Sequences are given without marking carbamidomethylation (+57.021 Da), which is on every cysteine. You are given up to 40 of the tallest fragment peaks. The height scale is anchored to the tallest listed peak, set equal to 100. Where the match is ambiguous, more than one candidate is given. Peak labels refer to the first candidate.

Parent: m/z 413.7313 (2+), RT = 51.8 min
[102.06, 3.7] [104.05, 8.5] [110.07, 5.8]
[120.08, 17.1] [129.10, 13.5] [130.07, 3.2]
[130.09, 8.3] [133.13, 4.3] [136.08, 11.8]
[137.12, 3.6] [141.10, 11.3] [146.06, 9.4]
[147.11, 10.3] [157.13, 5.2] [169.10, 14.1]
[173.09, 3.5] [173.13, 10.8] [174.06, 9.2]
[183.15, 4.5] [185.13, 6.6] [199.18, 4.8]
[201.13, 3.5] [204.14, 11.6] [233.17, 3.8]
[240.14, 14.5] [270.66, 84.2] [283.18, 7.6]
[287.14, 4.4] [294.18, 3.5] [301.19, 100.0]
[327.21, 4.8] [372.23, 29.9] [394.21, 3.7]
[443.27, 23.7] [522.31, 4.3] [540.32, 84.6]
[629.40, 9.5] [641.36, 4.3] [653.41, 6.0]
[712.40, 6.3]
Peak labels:
M immonium 104.05
y1-H2O 129.10
y1-NH3 130.09
internal PA-CO 141.10
a1 146.06
y1 147.11
internal PA 169.10
b1 174.06
y2 204.14
internal PAA 240.14
y6²⁺ 270.66
y3-H2O 283.18
b2 287.14
y3 301.19
y7²⁺ 327.21
y4 372.23
internal PAAPG 394.21
y5 443.27
y6 540.32
y7 653.41
Peptide candidates: {"(+42.01)-MLPAAPGK": "99%"}
Calculated monoisotopic mass: 825.4419 Da
Error: +7.5 ppm
Share of listed intensity explained: 79%
Backbone bonds with an ion: 7 of 7
Organism: Homo sapiens
Residues whose order the peaks leave open: none

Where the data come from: organism=Homo sapiens. Conditions of this sample: extract: whole proteome; method: triplex SILAC (light/medium/heavy), basic reversed-phase fractionation, Q Exactive; silac mix: light DMSO, medium lenalidomide 1 uM, heavy lenalidomide 10 uM; fraction: 23. Digestion protease: trypsin. Fragmentation technique: HCD.